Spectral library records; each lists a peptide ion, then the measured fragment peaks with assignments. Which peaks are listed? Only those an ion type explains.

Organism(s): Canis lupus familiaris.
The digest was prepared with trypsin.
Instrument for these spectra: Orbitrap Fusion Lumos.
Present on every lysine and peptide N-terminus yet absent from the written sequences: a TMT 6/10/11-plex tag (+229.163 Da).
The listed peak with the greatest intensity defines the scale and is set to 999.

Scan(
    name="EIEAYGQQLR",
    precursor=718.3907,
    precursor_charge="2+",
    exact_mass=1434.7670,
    mz=[136.075, 158.092, 175.118, 230.170, 331.217, 359.212, 573.337, 601.339, 672.375, 835.441, 892.463],
    RelativeIntensity=[186, 72, 461, 999, 232, 396, 83, 308, 306, 392, 167],
    ion=["immonium Y", "y1-17", "y1", "intact tag", "a1", "b1", "a3", "b3", "b4", "b5", "b6"]
)
How sure: 99%

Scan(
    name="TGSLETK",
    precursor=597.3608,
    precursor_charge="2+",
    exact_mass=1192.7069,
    mz=[102.054, 230.170, 360.244, 376.276, 388.240, 475.272, 477.324, 560.361, 588.357, 606.366, 717.399, 719.452, 806.483, 818.447],
    RelativeIntensity=[35, 999, 136, 321, 170, 253, 351, 85, 293, 174, 338, 72, 240, 104],
    ion=["immonium E", "intact tag", "a2", "y1", "b2", "b3", "y2", "a4", "b4", "y3", "b5", "y4", "y5", "b6"]
)
How sure: 99%

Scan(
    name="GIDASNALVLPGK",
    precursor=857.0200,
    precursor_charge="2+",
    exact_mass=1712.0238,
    mz=[230.170, 287.191, 376.276, 515.303, 530.350, 586.339, 643.433, 673.369, 759.422, 787.415, 971.536, 1070.604, 1183.690],
    RelativeIntensity=[378, 67, 221, 400, 999, 78, 280, 78, 71, 238, 669, 515, 218],
    ion=["intact tag", "b1", "y1", "b3", "y3", "b4", "y4", "b5", "a6", "b6", "b8", "b9", "b10"]
)
How sure: 99%